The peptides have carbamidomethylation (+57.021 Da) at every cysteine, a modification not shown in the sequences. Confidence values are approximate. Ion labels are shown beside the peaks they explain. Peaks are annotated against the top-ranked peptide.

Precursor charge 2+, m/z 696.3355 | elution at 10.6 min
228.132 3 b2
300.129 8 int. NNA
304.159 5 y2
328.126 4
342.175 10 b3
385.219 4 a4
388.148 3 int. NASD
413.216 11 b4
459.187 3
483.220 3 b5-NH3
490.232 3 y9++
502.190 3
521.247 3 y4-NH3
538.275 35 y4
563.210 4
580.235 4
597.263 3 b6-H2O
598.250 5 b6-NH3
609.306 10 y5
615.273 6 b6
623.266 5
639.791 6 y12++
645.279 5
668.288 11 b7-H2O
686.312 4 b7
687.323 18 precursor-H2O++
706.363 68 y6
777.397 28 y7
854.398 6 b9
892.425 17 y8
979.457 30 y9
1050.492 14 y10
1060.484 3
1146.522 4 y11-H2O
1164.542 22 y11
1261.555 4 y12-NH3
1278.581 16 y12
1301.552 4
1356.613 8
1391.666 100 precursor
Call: LNNASDAPAPHER (very strong)
PTMs: none
Calculated monoisotopic mass: 1390.6589 Da
Residues the ladder does not order: P10-H11, E12-R13

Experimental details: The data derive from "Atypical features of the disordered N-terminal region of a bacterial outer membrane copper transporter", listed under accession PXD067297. Derived from Caulobacter vibrioides NA1000. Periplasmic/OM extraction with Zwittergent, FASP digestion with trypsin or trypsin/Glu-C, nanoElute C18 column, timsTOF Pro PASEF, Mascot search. Conditions of this sample: strain: NA1000; medium: PYE. The digestion used trypsin. MS used: timsTOF Pro.